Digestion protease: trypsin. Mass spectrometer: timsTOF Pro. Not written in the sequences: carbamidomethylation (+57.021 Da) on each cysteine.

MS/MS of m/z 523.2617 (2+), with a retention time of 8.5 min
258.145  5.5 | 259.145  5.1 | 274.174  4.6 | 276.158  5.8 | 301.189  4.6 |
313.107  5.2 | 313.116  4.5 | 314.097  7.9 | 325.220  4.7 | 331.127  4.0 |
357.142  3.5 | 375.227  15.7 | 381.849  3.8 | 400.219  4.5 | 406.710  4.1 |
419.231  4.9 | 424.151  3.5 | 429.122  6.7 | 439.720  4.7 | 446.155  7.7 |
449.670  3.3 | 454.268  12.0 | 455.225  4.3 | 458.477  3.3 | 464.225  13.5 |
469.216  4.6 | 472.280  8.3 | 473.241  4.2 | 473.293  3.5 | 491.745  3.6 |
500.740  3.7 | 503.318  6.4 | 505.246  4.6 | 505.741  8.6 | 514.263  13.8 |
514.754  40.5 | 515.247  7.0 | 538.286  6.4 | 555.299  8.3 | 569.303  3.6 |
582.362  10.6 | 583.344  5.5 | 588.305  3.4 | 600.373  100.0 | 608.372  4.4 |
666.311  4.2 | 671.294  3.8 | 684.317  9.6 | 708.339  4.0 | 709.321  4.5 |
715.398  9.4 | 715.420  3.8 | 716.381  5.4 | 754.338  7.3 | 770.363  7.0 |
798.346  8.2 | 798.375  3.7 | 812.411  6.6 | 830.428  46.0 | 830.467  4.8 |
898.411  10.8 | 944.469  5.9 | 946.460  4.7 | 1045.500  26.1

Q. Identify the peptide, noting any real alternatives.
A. TNDDPKVEK (confidence 0.99)

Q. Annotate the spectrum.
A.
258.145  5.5 y2-H2O | 259.145  5.1 ? | 274.174  4.6 ? | 276.158  5.8 y2 | 301.189  4.6 ? |
313.107  5.2 ? | 313.116  4.5 b3-H2O | 314.097  7.9 b3-NH3 | 325.220  4.7 ? | 331.127  4.0 b3 |
357.142  3.5 ? | 375.227  15.7 y3 | 381.849  3.8 ? | 400.219  4.5 ? | 406.710  4.1 y7-H2O^2+ |
419.231  4.9 ? | 424.151  3.5 ? | 429.122  6.7 b4-NH3 | 439.720  4.7 ? | 446.155  7.7 b4 |
449.670  3.3 ? | 454.268  12.0 internal-PKVE | 455.225  4.3 ? | 458.477  3.3 ? | 464.225  13.5 y8-NH3^2+ |
469.216  4.6 ? | 472.280  8.3 ? | 473.241  4.2 ? | 473.293  3.5 ? | 491.745  3.6 ? |
500.740  3.7 ? | 503.318  6.4 y4 | 505.246  4.6 ? | 505.741  8.6 ? | 514.263  13.8 precursor-H2O^2+ |
514.754  40.5 precursor-NH3^2+ | 515.247  7.0 ? | 538.286  6.4 ? | 555.299  8.3 ? | 569.303  3.6 ? |
582.362  10.6 y5-H2O | 583.344  5.5 y5-NH3 | 588.305  3.4 ? | 600.373  100.0 y5 | 608.372  4.4 ? |
666.311  4.2 ? | 671.294  3.8 b6 | 684.317  9.6 ? | 708.339  4.0 ? | 709.321  4.5 ? |
715.398  9.4 y6 | 715.420  3.8 ? | 716.381  5.4 ? | 754.338  7.3 ? | 770.363  7.0 b7 |
798.346  8.2 ? | 798.375  3.7 ? | 812.411  6.6 y7-H2O | 830.428  46.0 y7 | 830.467  4.8 ? |
898.411  10.8 ? | 944.469  5.9 y8 | 946.460  4.7 ? | 1045.500  26.1 ?